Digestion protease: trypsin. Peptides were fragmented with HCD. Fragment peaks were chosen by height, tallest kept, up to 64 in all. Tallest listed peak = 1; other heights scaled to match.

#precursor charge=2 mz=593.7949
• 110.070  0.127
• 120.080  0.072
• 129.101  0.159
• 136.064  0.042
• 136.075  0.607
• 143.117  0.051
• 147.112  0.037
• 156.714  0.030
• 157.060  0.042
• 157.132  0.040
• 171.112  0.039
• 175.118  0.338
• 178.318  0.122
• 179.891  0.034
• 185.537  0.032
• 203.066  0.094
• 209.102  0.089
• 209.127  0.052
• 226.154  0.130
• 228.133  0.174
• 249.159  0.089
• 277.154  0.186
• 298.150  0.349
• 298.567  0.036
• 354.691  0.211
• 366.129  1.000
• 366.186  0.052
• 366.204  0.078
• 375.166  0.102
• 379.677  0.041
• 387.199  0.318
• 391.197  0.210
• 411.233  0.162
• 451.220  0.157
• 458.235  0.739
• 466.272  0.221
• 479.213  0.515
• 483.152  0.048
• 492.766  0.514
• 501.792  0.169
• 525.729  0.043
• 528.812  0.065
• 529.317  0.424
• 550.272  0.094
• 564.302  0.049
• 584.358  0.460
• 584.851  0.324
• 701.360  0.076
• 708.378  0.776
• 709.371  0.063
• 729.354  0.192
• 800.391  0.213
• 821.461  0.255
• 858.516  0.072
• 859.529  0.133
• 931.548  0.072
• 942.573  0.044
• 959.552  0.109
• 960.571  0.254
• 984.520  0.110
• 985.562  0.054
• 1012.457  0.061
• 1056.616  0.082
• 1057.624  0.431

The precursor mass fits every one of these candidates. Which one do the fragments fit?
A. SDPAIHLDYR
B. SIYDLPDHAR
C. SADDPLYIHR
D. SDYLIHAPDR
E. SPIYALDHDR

Answer: D
Ion matches (b and y): 6 for A, 7 for B, 3 for C, 17 for D and 3 for E.

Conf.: 99%
Annotation:
175.12 y(1)+
387.20 y(3)+
458.24 y(4)+
298.15 y(5)++
708.38 y(6)+
354.69 y(6)++
821.46 y(7)+
411.23 y(7)++
984.52 y(8)+
492.77 y(8)++
550.27 y(9)++
203.07 b(2)+
366.13 b(3)+
479.21 b(4)+
729.35 b(6)+
800.39 b(7)+
1012.46 b(9)+
451.22 a(4)+
701.36 a(6)+
209.10 HA internal
249.16 YL-CO internal
277.15 YL internal
110.07 immonium H
136.08 immonium Y